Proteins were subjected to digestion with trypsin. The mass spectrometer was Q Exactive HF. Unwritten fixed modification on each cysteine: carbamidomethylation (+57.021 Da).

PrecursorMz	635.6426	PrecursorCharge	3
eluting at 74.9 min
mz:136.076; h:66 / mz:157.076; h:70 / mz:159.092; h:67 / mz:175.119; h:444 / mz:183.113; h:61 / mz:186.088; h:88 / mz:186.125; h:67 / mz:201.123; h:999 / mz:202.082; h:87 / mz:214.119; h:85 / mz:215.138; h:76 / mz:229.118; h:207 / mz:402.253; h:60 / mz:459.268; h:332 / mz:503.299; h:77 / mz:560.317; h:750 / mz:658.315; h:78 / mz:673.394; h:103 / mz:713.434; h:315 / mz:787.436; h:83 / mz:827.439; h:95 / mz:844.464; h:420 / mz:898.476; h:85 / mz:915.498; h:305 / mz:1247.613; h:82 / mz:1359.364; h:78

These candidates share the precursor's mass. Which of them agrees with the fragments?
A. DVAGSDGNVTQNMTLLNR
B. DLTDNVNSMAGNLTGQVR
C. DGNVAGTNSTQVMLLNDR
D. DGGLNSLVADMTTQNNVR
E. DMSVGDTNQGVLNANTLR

B

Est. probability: 0.99
Marked peaks:
mz,ion
175.119,y1
186.088,int(GQ)
186.125,int(NV-CO)
201.123,a2
202.082,int(NS)
214.119,int(NV)
215.138,int(LT)
229.118,b2
402.253,y3
459.268,y4
560.317,y5
658.315,b6
673.394,y6
787.436,y7
827.439,y8-NH3
844.464,y8
898.476,y9-NH3
915.498,y9
1247.613,y12